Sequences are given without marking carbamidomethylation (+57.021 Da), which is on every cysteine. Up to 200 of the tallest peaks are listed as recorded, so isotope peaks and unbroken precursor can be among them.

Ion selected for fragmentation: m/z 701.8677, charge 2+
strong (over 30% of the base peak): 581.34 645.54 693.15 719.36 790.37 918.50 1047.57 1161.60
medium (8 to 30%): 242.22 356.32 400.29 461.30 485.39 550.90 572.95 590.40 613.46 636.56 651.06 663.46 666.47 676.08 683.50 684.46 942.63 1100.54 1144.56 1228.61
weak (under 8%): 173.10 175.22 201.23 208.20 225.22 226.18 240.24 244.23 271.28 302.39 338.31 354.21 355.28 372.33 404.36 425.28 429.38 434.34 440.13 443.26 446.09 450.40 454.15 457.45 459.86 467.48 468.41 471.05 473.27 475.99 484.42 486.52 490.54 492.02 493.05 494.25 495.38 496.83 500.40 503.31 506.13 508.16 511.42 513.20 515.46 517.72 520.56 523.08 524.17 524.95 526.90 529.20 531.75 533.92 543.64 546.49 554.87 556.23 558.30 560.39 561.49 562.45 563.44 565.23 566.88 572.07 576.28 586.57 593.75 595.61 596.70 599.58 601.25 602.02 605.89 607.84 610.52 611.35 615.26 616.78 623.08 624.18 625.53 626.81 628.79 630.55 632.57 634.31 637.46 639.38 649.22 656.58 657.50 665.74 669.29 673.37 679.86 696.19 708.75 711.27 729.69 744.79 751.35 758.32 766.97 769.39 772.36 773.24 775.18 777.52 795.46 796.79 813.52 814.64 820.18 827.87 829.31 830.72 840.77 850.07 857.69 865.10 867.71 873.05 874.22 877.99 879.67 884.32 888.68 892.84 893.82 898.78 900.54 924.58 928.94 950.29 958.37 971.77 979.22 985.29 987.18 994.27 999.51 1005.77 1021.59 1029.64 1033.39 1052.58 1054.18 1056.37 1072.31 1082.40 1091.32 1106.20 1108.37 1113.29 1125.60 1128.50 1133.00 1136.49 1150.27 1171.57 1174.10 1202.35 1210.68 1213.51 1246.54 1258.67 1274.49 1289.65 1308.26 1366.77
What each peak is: {"175.22": "y1", "242.22": "b2", "338.31": "b3-H2O", "356.32": "b3", "404.36": "y4", "443.26": "y5-H2O", "461.30": "y5", "485.39": "b4", "486.52": "b4 isotope", "581.34": "y11^2", "590.40": "y6", "613.46": "b5", "636.56": "y12-H2O^2", "645.54": "y12^2", "666.47": "b6-H2O", "684.46": "b6", "693.15": "precursor-H2O^2", "719.36": "y7", "772.36": "y8-H2O", "773.24": "y8-H2O isotope", "790.37": "y8", "813.52": "b7", "814.64": "b7 isotope", "900.54": "y9-H2O", "918.50": "y9", "924.58": "b8-H2O", "942.63": "b8", "999.51": "b9", "1029.64": "y10-H2O", "1047.57": "y10", "1144.56": "y11-NH3", "1161.60": "y11", "1210.68": "b12-H2O", "1228.61": "b12", "1289.65": "y12"}
Candidate: LKNEKAEEGGTAR, secure, 99%
Precursor error: -0.3 ppm; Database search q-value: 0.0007; Source protein: Obscurin isoform X1 (OBSCN, A0ABM5GMK9); Location: 4186-4198; Species: Pogona vitticeps; Stretches of unproven order: G10-A12

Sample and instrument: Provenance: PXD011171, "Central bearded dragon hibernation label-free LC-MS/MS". The sample was obtained from Pogona vitticeps. Digestion of the proteins employed trypsin. These spectra were measured on Orbitrap Fusion Lumos. Fragments were measured at unit resolution, so match them within 0.5 m/z.